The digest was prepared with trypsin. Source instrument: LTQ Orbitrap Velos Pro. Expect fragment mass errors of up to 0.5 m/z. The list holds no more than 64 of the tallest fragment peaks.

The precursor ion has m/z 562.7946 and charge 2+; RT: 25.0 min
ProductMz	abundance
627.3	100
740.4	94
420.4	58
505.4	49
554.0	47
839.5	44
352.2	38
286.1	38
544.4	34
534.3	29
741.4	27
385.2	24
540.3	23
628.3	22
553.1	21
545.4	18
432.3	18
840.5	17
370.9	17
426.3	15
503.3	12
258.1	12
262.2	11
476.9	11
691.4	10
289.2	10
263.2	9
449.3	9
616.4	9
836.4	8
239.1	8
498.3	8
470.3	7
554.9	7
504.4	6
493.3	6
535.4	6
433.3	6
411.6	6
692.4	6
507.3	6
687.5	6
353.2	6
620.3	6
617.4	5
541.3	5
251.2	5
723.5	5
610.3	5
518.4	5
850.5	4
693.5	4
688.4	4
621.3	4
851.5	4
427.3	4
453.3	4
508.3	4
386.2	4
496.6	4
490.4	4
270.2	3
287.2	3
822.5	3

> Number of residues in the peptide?
A total of 11 residues.

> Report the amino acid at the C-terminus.
That is arginine (R).

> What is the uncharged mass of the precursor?
1123.575 Da, the result of (m/z minus 1.00728) times 2.

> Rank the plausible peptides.
DGIVLSNHGGR 99%

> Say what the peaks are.
258.1	a3
286.1	b3
289.2	y3
370.9	y7++
385.2	b4
386.2	b4 isotope
420.4	y8++
426.3	y4
427.3	y4 isotope
470.3	a5
476.9	y9++
498.3	b5
505.4	y10++
540.3	y5
541.3	y5 isotope
554.0	prec-H2O++
610.3	y6-NH3
627.3	y6
628.3	y6 isotope
723.5	y7-NH3
740.4	y7
741.4	y7 isotope
822.5	y8-NH3
836.4	b8
839.5	y8
840.5	y8 isotope

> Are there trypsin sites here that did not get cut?
No site was missed.

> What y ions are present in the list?
y3, y4, y5, y6, y7, y8, y9 and y10.

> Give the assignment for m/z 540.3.
mz=540.3; ion=y5; description=the last 5 residues (NHGGR), charge 1+